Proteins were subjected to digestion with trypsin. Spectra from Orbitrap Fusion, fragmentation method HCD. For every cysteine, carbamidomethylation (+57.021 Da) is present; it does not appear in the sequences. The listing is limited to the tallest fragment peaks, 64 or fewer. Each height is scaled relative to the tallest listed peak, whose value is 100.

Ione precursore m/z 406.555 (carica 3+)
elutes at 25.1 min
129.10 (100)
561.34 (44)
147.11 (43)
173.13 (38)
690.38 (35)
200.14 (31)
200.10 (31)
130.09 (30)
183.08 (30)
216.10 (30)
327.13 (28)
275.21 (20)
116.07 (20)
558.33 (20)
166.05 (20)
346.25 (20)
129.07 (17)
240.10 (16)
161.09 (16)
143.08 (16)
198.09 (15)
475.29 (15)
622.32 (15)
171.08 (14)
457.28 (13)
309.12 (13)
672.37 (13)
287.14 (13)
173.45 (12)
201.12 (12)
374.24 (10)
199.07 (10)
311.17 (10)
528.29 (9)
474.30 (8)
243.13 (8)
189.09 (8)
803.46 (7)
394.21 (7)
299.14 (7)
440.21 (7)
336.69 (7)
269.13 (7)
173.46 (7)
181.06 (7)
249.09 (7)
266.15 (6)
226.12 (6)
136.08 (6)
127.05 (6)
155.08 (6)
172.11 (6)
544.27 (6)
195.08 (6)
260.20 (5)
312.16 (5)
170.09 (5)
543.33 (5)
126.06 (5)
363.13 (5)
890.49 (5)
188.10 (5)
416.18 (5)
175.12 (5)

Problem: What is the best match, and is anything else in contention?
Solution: AQQSLESQAKK - 99%

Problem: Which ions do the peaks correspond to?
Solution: 129.10 is y1-H2O; 130.09 is y1-NH3; 147.11 is y1; 172.11 is a2; 183.08 is b2-NH3; 200.10 is b2; 269.13 is int SQA-H2O; 275.21 is y2; 287.14 is int SQA; 336.69 is y6-H2O²⁺; 346.25 is y3; 416.18 is int ESQA; 457.28 is y4-NH3; 474.30 is y4; 543.33 is y5-H2O; 561.34 is y5; 672.37 is y6-H2O; 690.38 is y6; 803.46 is y7; 890.49 is y8

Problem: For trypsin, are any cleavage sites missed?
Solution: 1, C-terminal to K10.